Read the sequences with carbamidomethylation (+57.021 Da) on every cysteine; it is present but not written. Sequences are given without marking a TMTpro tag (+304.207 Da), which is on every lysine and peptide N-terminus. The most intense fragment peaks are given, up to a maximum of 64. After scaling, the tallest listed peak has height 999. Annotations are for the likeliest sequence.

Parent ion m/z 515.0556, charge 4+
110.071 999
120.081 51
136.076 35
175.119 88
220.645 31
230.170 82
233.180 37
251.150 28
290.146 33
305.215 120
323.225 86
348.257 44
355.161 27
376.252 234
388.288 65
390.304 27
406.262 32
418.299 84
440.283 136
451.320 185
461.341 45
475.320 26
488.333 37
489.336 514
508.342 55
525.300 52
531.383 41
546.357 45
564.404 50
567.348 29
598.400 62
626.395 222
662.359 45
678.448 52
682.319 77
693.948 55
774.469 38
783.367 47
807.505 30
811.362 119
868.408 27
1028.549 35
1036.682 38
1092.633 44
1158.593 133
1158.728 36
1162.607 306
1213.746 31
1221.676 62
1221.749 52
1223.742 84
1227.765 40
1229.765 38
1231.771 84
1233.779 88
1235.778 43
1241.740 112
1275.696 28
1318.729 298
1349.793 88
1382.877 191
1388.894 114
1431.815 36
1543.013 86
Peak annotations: 110.07 Imm-H, 489.34 b2, 1318.73 y8, 376.25 b1, 626.40 b3, 305.22 cleaved tag, 175.12 y1, 1221.68 y7, 598.40 a3, 461.34 a2, 348.26 a1, 1092.63 y6, 1431.82 y9, 290.15 y2, 251.15 int(IH), 355.16 int(PEQ)
Best candidate: AIHLPEQLKEDR (secure)
Modifications: only the fixed ones | Calculated monoisotopic mass: 2056.1926 Da | Precursor mass error: +0.3 ppm | Explained intensity: 46% | Bond coverage: 8 of 11

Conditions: The sample derives from Rattus norvegicus. The sample: material: hippocampus; time: young adult (8 weeks old at start); tmt mix: ethanol gavage and water gavage rats; fraction: 4. The proteins had been digested by trypsin. Instrument | Q Exactive HF.